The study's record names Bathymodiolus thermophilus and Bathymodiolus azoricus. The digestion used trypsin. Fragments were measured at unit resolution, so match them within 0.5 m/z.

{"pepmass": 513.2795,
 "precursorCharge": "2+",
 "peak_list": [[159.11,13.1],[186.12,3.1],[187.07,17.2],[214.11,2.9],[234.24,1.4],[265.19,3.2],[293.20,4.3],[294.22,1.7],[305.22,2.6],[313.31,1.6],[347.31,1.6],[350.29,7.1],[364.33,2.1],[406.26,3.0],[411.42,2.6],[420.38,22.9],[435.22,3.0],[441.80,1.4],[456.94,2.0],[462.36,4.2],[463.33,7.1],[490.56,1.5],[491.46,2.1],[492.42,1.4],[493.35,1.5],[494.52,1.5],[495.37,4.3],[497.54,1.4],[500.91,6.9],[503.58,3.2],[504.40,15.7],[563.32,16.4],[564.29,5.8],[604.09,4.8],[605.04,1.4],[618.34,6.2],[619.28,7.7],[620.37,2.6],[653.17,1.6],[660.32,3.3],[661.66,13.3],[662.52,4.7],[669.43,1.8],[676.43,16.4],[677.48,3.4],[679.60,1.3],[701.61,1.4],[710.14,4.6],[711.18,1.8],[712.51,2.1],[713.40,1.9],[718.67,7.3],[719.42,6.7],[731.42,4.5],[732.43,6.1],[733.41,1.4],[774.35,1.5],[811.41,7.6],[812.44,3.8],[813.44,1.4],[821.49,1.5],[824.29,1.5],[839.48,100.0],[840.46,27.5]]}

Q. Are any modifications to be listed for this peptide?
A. No reportable modification.

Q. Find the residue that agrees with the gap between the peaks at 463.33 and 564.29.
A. For a gap of 100.96, the match is threonine (T), with residue mass 101.05.

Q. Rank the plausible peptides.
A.
1. SVYLTDISK, 99%

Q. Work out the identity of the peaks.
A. [(462.36, "y4"), (563.32, "y5"), (676.43, "y6"), (839.48, "y7"), (420.38, "y7(2+)"), (187.07, "b2"), (350.29, "b3"), (463.33, "b4"), (564.29, "b5"), (159.11, "a2"), (504.40, "p-18(2+)"), (677.48, "y6 13C"), (840.46, "y7 13C")]

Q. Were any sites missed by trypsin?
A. The peptide contains none.

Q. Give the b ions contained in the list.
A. b2, b3, b4 and b5.